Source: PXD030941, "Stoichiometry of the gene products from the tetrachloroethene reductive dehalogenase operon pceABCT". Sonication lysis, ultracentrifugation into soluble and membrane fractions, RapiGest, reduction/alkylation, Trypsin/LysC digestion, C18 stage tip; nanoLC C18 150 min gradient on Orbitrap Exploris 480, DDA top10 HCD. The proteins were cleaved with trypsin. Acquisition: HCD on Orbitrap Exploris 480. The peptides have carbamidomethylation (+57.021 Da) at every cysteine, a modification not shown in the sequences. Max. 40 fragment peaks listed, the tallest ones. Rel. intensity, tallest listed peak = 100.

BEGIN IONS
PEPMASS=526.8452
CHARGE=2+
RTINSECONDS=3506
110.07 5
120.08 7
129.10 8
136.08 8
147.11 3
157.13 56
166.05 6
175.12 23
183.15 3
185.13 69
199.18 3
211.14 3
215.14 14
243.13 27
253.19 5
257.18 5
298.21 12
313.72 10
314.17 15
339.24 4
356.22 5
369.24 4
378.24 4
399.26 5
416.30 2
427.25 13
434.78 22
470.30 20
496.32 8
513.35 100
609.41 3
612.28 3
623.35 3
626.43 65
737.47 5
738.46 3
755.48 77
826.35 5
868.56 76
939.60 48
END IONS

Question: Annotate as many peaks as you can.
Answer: {"157.13": "a(2)", "175.12": "y(1)", "183.15": "int LP-28", "185.13": "b(2)", "211.14": "int LP", "215.14": "int LE-28", "243.13": "int LE", "257.18": "y(4)^2+", "298.21": "b(3)", "313.72": "y(5)^2+", "314.17": "int ALE", "339.24": "int PLK", "356.22": "int LEL", "369.24": "y(6)-18^2+", "378.24": "y(6)^2+", "399.26": "a(4)", "416.30": "y(3)", "427.25": "b(4)", "434.78": "y(7)^2+", "470.30": "y(8)^2+", "496.32": "y(4)-17", "513.35": "y(4)", "609.41": "y(5)-17", "626.43": "y(5)", "737.47": "y(6)-18", "755.48": "y(6)", "868.56": "y(7)", "939.60": "y(8)"}

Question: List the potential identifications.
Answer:
  IALELPLKR [confident, 99%]

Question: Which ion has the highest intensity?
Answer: Peak at m/z 513.35, assigned y(4): the last 4 residues (PLKR), charge 1+.

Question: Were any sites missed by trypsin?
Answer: The sequence shows 1: after K8.

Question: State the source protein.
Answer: Lysine--tRNA ligase (lysS, A0A857DGK2), residues 222 to 230.

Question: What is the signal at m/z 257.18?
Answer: The peak at m/z 257.18 is assigned to y(4)^2+, which represents the last 4 residues (PLKR), charge 2+.